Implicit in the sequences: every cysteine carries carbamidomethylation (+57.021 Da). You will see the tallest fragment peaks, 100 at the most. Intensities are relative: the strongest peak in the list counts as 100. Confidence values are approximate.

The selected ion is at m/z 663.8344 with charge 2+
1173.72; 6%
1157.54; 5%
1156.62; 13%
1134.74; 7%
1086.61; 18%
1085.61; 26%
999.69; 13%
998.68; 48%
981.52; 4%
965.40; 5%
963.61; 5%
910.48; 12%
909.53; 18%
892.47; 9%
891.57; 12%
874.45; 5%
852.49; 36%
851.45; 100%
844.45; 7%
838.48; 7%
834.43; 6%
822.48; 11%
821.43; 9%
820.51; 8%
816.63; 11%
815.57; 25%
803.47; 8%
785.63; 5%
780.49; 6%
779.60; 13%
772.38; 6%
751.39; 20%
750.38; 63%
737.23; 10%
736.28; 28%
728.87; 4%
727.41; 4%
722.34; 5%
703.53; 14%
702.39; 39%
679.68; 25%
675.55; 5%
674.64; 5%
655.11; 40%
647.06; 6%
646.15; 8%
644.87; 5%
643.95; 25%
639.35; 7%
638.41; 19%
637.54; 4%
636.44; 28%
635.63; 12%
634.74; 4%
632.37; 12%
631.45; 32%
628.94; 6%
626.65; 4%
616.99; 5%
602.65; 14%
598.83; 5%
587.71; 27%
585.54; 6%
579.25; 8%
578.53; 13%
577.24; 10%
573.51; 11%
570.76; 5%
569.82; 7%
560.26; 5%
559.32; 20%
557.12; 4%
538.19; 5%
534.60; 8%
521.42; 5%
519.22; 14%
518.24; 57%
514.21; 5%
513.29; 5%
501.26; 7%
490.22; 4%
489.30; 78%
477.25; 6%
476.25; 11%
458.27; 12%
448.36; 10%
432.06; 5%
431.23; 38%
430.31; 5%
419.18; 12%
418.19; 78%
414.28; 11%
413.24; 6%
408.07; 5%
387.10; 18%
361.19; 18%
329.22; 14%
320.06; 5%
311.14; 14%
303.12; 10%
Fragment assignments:
311.14  b4-H2O
329.22  b4
361.19  y2
418.19  y3
419.18  y3 isotope
448.36  a5
458.27  b5-H2O
476.25  b5
489.30  y4
490.22  y4 isotope
559.32  b6-H2O
560.26  b6-H2O isotope
577.24  b6
636.44  y5
637.54  y5 isotope
655.11  p-H2O^2
750.38  y6
751.39  y6 isotope
820.51  b8-H2O
821.43  b8-NH3
834.43  y7-NH3
838.48  b8
851.45  y7
852.49  y7 isotope
891.57  b9-H2O
909.53  b9
910.48  b9 isotope
981.52  y8-NH3
998.68  y8
999.69  y8 isotope
1085.61  y9
1086.61  y9 isotope
1156.62  y10
1157.54  y10 isotope
Ranked matches:
1. LGASFTNFAGWR - 99%
PTMs: none; Calculated monoisotopic mass: 1325.6517 Da; Mass error: +1.9 ppm; Protein: Aminomethyltransferase (gcvT, U1FAV6); Taxon: Cutibacterium granulosum; Residues whose order the peaks leave open: L1-G2, W11-R12

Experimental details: The sample under study is from Cutibacterium granulosum DSM 20700. Proteins were subjected to digestion with trypsin. Fragmentation was carried out by CID, with Orbitrap Fusion Lumos as the instrument. The fragment scans are low resolution (about ±0.5 m/z).